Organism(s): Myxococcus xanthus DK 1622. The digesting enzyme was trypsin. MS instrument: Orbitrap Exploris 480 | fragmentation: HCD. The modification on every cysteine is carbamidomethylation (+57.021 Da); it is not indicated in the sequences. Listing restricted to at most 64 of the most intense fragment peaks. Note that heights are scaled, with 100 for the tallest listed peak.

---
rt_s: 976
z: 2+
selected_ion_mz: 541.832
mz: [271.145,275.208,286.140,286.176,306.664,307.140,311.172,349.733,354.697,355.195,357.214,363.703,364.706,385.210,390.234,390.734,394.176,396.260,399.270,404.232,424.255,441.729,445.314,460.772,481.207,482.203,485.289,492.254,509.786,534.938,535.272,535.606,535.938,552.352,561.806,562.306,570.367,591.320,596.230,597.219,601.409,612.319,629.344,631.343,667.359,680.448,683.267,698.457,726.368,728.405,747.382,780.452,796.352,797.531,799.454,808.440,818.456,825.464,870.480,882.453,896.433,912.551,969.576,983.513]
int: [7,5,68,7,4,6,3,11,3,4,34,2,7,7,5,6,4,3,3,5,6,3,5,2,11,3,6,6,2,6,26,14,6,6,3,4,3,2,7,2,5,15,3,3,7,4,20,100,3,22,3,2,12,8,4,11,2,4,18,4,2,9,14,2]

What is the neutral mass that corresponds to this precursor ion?
The expression (m/z − 1.00728) × 2 evaluates to 1081.649 Da.

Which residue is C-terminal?
The residue is lysine (K).

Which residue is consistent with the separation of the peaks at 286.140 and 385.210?
Measured gap 99.070 versus residue mass 99.068: a match to valine (V).

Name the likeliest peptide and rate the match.
LGDVPGVGIKK (prob. 0.99)

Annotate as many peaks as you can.
y2 275.208, b3 286.140, internal PGVG 311.172, y7++ 349.733, b4 385.210, y8++ 399.270, internal PGVGI 424.255, y4 445.314, y10++ 485.289, internal PGVGIK 552.352, y6 601.409, y7 698.457, y8 797.531, y9 912.551, y10 969.576
Looks chimeric with: TIAAPGSQLAR [z=2] - b3 286.176, b4 357.214, y7 728.405, y9 870.480